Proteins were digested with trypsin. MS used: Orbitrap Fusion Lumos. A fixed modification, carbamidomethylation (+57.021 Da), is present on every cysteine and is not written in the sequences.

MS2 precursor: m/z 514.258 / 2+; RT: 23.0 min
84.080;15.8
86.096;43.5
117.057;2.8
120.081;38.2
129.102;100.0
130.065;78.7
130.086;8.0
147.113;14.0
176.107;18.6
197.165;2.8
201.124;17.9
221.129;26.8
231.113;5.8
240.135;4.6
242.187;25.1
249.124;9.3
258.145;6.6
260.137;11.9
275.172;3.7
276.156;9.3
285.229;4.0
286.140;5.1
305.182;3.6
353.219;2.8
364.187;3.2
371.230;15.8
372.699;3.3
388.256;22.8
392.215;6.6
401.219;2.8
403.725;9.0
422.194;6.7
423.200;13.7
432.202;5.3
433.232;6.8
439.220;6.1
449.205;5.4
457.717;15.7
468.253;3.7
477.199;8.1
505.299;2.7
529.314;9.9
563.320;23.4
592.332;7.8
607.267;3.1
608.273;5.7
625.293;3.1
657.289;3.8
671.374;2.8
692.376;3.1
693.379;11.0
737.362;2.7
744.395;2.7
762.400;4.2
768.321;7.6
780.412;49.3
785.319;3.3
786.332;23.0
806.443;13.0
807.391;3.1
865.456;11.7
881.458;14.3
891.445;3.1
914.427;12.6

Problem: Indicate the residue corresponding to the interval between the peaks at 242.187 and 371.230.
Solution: The distance between the peaks is 129.043, which fits the residue mass of glutamate (E), 129.043.

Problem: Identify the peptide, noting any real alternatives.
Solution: IKEW[Dioxidation]YEK
ID confidence: 90%
Next best: none found

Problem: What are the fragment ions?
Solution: y1 147.113; y2 276.156; y3 439.220; y4 657.289; y5 786.332; y6 914.427; y6²⁺ 457.717; b2 242.187; b3 371.230; y1-H2O 129.102; y1-NH3 130.086; y2-H2O 258.145; y3-NH3 422.194; y5-H2O 768.321; y6-NH3²⁺ 449.205; b3-H2O 353.219; b6-H2O²⁺ 432.202; immonium K-NH3 84.080; immonium L/I 86.096

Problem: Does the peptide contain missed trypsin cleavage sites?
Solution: Yes: after K2 (1 in all).

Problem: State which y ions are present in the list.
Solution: y1, y2, y3, y4, y5 and y6.

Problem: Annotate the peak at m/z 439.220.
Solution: At m/z 439.220: y3, corresponding to the last 3 residues (YEK), charge 1+.

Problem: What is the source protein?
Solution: Keratin, type I cytoskeletal 10 (KRT10, P13645, Homo sapiens), residues 178 to 184.